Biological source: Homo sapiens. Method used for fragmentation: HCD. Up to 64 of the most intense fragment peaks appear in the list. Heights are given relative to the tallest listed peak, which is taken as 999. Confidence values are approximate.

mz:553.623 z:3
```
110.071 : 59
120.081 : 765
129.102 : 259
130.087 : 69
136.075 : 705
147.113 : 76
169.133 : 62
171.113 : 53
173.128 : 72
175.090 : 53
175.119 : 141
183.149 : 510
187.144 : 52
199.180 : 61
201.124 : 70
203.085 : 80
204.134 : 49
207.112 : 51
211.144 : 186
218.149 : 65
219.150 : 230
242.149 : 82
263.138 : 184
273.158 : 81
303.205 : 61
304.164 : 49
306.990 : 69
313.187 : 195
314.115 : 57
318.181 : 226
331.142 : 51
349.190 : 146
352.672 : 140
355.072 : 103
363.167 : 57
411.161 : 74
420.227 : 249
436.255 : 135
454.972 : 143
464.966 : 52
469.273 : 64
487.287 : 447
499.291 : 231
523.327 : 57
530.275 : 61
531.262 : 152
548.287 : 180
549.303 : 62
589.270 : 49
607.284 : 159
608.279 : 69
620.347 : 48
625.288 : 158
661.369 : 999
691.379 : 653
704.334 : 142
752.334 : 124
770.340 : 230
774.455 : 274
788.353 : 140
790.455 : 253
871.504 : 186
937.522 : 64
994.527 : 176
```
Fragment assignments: 110.071 immonium H | 129.102 y1-H2O | 130.087 y1-NH3 | 136.075 immonium Y | 147.113 y1 | 201.124 y2-NH3 | 218.149 y2 | 313.187 internal-LQA | 331.142 internal-QAM | 349.190 y3 | 411.161 b4 | 420.227 y4 | 436.255 y8++ | 487.287 internal-YPIL | 531.262 y5-NH3 | 548.287 y5 | 607.284 b6-H2O | 625.288 b6 | 661.369 y6 | 770.340 b7-H2O | 774.455 y7 | 788.353 b7 | 871.504 y8
Candidate peptides: {"GDHTITYPILQAMAK": 0.99}
Mods: none
Intensity explained: 47%
Protein: Guanidino acid hydrolase, mitochondrial (AGMAT, Q9BSE5)
Protein positions: 160-174
Protein's organism: Homo sapiens
Neutral mass: 1657.847 Da